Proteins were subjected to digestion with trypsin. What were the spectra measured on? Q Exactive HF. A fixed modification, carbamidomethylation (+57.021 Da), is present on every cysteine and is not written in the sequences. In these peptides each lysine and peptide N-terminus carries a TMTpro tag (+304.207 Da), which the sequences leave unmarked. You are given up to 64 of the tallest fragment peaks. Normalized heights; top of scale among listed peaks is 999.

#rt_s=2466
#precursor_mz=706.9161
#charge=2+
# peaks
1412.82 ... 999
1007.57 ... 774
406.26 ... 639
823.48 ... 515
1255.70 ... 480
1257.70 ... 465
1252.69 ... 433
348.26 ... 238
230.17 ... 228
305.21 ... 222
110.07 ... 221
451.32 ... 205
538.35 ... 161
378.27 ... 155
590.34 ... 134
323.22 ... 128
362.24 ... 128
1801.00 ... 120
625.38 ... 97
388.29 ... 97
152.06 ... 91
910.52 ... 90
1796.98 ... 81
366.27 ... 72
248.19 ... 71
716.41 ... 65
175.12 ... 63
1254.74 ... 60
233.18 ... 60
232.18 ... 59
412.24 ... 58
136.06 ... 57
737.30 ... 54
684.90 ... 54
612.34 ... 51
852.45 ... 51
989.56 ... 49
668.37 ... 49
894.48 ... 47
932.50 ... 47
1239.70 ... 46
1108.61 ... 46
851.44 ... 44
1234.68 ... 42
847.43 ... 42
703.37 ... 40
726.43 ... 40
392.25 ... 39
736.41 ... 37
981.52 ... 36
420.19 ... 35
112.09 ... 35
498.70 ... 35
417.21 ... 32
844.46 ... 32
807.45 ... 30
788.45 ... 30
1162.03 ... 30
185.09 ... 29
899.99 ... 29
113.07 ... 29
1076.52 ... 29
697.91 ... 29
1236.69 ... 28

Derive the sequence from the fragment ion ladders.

The precursor's neutral mass is 1411.818 Da, given m/z 706.9161 and charge 2+.

Reading from the C-terminal end, the y series starts at water plus a proton (19.018):
y1 451.32: +432.30 = K(+304.21)
y2 538.35: +87.03 = S
y3 625.38: +87.03 = S
y4 726.43: +101.05 = T
y5 823.48: +97.05 = P
y6 910.52: +87.04 = S
y7 1007.57: +97.05 = P
End of the y ladder to MH+: 405.25 = T with the terminal +304.21

b series (read from the N-terminus; start 1.007, a proton):
b1 406.26: +405.25 = T with the terminal +304.21
b3 590.34: +184.08 = a mass that would fit P + S
b5 788.45: +198.11 = a mass that would fit P + T
MH+ minus water minus the last b ion: 606.36 = a gap, left open

The peptide matched here is TPSPTSSK; its mass is calculated as 1411.817 Da.

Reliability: 0.99
Identified fragments: 305.21 -> cleaved tag | 378.27 -> a1 | 406.26 -> b1 | 412.24 -> y5^2 | 451.32 -> y1 | 538.35 -> y2 | 590.34 -> b3 | 625.38 -> y3 | 697.91 -> prec-H2O^2 | 726.43 -> y4 | 788.45 -> b5 | 823.48 -> y5 | 910.52 -> y6 | 989.56 -> y7-H2O | 1007.57 -> y7 | 1412.82 -> prec